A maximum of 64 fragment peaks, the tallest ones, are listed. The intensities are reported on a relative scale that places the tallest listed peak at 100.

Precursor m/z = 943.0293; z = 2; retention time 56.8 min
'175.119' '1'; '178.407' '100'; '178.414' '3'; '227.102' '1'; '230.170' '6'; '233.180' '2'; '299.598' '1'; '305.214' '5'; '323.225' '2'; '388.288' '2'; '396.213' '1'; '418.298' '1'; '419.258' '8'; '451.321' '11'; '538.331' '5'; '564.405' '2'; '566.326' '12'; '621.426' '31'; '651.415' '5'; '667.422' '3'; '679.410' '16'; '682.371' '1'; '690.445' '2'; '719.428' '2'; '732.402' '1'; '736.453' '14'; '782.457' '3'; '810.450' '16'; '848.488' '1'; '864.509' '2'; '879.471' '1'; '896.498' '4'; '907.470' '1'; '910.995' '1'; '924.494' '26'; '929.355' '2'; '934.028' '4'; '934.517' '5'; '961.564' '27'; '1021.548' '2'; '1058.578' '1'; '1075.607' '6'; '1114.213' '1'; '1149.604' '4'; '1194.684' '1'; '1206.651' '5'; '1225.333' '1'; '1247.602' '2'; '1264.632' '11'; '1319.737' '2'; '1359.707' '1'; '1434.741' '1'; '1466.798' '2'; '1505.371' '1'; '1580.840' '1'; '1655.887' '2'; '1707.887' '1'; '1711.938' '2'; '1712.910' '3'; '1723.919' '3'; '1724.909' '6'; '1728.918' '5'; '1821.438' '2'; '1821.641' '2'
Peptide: [+304.2071]-NFLMNPQN[+0.9840]GLK[+304.2071]
Est. probability: 99%
Elemental formula: C72[13C]14H139N17[15N]4O23S
Calculated monoisotopic mass: 1884.0424 Da
Cleavages seen: 10 of 10
From protein: Ubiquitin-like domain-containing CTD phosphatase 1 (UBLCP1, Q8WVY7)
Neutral mass: 1884.044 Da
Order not fixed by the main ion series: none
Marked peaks:
mz,ion
305.21,whole tag
419.26,b1
451.32,y1
538.33,a2
564.41,y2
566.33,b2
621.43,y3
651.42,a3
679.41,b3
719.43,y4-NH3
736.45,y4
782.46,a4
810.45,b4
864.51,y5
896.50,a5
907.47,b5-NH3
924.49,b5
934.03,prec-H2O²⁺
934.52,prec-NH3²⁺
961.56,y6
1021.55,b6
1058.58,y7-NH3
1075.61,y7
1149.60,b7
1206.65,y8
1247.60,b8-NH3
1264.63,b8
1319.74,y9
1434.74,b10
1466.80,y10

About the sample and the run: Material from Homo sapiens was analysed. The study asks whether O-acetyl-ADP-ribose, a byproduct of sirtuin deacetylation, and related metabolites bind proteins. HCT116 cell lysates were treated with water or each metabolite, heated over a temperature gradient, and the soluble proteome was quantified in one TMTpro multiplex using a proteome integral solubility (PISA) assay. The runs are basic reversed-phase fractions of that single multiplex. Protein cleavage by trypsin. The instrument in this experiment was Orbitrap Fusion Lumos; ions were fragmented by HCD.